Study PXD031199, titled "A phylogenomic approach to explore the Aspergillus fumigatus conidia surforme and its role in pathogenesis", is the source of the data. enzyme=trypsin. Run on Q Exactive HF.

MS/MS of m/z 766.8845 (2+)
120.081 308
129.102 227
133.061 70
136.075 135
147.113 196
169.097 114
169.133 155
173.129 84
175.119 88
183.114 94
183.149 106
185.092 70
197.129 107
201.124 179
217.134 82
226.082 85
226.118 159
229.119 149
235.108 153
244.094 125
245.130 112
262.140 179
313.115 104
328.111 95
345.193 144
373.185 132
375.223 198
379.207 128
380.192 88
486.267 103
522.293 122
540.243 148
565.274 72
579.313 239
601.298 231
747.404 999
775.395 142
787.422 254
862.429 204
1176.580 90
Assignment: LDQGGSIDPAGFLDK
Probability correct: 85%
Other possibilities: LDQGGSIDPAGFIDK - 10%
Mods: none | Molecular formula: C67H105N17O24 | Theoretical neutral mass: 1531.7518 Da | Precursor error: +1.7 ppm | Share of listed intensity explained: 63% | Bond coverage: 9 of 14 | Order not shown by the fragments: L1-D2, G4-I7, P9-A10
Interpreted peaks for the leading candidate:
120.081 → Imm-F
129.102 → y1-H2O
147.113 → y1
169.097 → PA internal
201.124 → a2
226.118 → PAG internal
229.119 → b2
244.094 → DQ internal
262.140 → y2
373.185 → PAGF internal
375.223 → y3
486.267 → PAGFL internal
522.293 → y4
540.243 → b6-H2O
579.313 → y5
601.298 → PAGFLD internal
747.404 → y7
862.429 → y8
1176.580 → y12